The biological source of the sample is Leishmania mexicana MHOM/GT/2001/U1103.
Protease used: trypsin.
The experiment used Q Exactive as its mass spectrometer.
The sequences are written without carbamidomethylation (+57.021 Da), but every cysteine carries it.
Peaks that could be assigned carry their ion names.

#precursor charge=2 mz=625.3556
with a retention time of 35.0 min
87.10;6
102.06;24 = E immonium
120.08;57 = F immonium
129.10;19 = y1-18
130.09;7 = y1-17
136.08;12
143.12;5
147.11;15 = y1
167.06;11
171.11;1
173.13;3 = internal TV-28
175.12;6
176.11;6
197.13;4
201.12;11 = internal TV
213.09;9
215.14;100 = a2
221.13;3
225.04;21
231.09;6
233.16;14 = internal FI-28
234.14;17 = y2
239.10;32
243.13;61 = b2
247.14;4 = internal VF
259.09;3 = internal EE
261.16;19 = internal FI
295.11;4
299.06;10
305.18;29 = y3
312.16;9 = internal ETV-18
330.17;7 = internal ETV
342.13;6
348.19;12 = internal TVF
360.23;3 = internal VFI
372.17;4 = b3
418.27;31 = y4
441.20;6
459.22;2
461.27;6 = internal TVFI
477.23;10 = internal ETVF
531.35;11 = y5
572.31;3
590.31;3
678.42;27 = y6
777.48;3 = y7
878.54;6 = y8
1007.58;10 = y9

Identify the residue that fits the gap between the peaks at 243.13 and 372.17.
The interval measures 129.04 and matches glutamate (E), residue mass 129.04.

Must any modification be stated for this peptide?
Modifications to report: none.

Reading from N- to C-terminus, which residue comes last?
It is lysine (K).

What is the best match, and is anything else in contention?
LEETVFIIASK
Probability: 0.99
Alternatives: none found

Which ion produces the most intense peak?
m/z 215.14 is a2: the first 2 residues (LE), charge 1+, minus CO.

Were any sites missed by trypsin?
No missed sites.

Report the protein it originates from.
Glucose-6-phosphate isomerase (LMXM_12_0530, E9ANY1), residues 248 to 258.

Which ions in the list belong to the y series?
y1, y2, y3, y4, y5, y6, y7, y8 and y9.